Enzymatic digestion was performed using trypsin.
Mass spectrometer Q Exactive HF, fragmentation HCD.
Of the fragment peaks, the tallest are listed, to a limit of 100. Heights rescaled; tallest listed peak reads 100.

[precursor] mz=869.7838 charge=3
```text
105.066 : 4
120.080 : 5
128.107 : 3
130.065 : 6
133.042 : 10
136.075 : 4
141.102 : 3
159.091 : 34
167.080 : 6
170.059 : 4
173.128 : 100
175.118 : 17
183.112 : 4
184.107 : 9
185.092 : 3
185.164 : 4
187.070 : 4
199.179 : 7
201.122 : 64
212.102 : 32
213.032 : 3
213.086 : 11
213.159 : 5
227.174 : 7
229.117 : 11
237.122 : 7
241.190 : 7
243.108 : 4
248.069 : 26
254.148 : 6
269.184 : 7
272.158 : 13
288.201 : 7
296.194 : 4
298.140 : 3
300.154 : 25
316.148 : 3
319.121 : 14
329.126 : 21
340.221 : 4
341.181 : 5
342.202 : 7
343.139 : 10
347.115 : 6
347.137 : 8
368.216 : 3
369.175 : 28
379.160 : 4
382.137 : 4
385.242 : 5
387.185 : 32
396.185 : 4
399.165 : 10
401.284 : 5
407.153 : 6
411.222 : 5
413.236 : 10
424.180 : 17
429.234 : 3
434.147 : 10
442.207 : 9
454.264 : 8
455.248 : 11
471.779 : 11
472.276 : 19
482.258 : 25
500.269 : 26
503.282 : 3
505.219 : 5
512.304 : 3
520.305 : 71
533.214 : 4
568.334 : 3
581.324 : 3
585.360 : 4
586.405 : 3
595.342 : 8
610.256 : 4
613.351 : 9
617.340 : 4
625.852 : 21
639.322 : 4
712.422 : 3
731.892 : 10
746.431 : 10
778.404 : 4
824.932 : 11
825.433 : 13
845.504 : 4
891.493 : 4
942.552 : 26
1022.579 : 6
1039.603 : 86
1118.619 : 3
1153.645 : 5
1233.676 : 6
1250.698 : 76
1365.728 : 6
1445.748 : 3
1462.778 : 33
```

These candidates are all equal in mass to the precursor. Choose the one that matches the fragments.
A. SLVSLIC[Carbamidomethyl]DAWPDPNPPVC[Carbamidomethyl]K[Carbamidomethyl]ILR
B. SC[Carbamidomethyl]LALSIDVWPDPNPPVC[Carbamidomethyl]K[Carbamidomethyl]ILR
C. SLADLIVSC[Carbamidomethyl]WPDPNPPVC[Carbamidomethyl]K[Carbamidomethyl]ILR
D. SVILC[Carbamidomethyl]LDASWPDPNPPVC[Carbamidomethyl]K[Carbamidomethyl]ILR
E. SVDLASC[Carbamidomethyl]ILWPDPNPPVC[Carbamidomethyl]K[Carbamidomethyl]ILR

C = SLADLIVSC[Carbamidomethyl]WPDPNPPVC[Carbamidomethyl]K[Carbamidomethyl]ILR. Series b and y, matched ions: 18 for A, 18 for B, 23 for C, 17 for D and 17 for E.

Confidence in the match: 90%
Marked peaks: 133.042 -> imm C(cam); 159.091 -> imm W; 173.128 -> a2+; 175.118 -> y1+; 183.112 -> b2-H2O+; 184.107 -> int PN-CO; 185.092 -> int PD-CO; 185.164 -> int IV-CO; 187.070 -> int AD; 199.179 -> int LI-CO; 201.122 -> b2+; 212.102 -> int PN; 213.086 -> int PD; 213.159 -> int IV; 227.174 -> int LI; 229.117 -> int DL; 248.069 -> int SC[Carbamidomethyl]; 254.148 -> b3-H2O+; 272.158 -> b3+; 288.201 -> y2+; 300.154 -> int LAD; 319.121 -> int C[Carbamidomethyl]W-CO; 329.126 -> int VSC[Carbamidomethyl]-H2O; 342.202 -> int DLI; 347.115 -> int C[Carbamidomethyl]W; 347.137 -> int VSC[Carbamidomethyl]; 369.175 -> b4-H2O+; 387.185 -> b4+; 399.165 -> int WPD; 401.284 -> y3+; 413.236 -> int LADL; 424.180 -> int PDPN; 434.147 -> int SC[Carbamidomethyl]W; 471.779 -> y7++; 472.276 -> a5+; 482.258 -> b5-H2O+; 500.269 -> b5+; 520.305 -> y8++; 533.214 -> int VSC[Carbamidomethyl]W; 585.360 -> a6+; 586.405 -> y4+; 595.342 -> b6-H2O+; 613.351 -> b6+; 617.340 -> y10-NH3++; 625.852 -> y10++; 639.322 -> int PPVC[Carbamidomethyl]K[Carbamidomethyl]; 712.422 -> b7+; 731.892 -> y12++; 746.431 -> y5+; 824.932 -> y13++; 825.433 -> y13++ 13C; 845.504 -> y6+; 942.552 -> y7+; 1022.579 -> y8-NH3+; 1039.603 -> y8+; 1153.645 -> y9+; 1233.676 -> y10-NH3+; 1250.698 -> y10+; 1365.728 -> y11+; 1445.748 -> y12-NH3+; 1462.778 -> y12+